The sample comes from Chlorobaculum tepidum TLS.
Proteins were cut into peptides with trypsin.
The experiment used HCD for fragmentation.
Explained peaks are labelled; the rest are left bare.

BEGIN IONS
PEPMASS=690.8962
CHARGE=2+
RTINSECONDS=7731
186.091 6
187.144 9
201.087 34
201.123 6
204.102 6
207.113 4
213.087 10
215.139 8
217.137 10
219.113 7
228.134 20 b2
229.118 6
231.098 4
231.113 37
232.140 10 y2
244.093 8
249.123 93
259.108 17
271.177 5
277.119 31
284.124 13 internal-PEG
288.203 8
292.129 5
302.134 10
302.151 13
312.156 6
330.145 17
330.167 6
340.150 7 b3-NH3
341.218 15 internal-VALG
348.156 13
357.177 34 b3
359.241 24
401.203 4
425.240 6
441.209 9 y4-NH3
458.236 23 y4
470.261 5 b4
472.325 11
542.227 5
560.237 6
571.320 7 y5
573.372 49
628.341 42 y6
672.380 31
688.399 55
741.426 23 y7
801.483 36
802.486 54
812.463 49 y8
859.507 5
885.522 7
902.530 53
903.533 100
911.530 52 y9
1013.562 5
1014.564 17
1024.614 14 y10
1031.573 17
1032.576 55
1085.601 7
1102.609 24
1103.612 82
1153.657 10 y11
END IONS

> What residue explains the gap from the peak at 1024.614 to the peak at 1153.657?
Observed difference: 129.043. Matching residue: glutamate (E). Residue mass: 129.043.

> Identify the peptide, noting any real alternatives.
LNEIVALGIPEGR
Estimated probability: 99%
Probably mixed in: EFAETLDTIAIR [z=2] - b2 277.119, y2 288.203, b3 348.156, y3 359.241, y4 472.325, y5 573.372, y6 688.399, y7 801.483, y8 902.530, y9 1031.573, y10 1102.609